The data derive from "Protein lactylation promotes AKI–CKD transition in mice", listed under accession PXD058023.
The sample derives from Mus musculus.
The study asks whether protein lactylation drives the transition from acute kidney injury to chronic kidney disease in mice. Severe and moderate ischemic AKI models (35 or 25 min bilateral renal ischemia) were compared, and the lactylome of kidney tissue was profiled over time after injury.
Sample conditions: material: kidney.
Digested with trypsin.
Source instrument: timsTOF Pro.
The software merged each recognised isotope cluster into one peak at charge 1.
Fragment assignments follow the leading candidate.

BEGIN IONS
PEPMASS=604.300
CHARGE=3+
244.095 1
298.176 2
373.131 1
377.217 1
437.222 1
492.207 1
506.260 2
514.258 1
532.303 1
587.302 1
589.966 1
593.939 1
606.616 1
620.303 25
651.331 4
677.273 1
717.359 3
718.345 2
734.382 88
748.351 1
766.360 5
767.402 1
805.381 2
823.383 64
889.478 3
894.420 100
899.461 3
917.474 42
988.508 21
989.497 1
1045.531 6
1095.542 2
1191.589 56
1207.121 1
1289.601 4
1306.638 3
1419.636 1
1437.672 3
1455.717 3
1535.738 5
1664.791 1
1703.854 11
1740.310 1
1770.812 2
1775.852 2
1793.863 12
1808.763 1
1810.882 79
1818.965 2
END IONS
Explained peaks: 244.095 internal EN, 298.176 internal PK[Lactyl], 377.217 b3, 492.207 internal FTEN, 506.260 b4, 514.258 b9-18^2, 620.303 b5, 651.331 y5, 717.359 b6, 748.351 y6-18, 766.360 y6, 823.383 y7, 889.478 a7, 894.420 y8, 899.461 b7-18, 917.474 b7, 988.508 b8, 1045.531 b9, 1191.589 y10, 1289.601 b11, 1419.636 b12-17, 1535.738 b13, 1664.791 b14, 1810.882 p
Candidates, best first:
- KFTENPK[Lactyl]AGDEFVEK, highly likely, 90%
Chemical formula: C81H123N19O28
Intensity explained: 74%
Cleavages seen: 11 of 14
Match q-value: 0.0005
Precursor neutral mass: 1809.878 Da
Order not shown by the fragments: K1-T3, F12-V13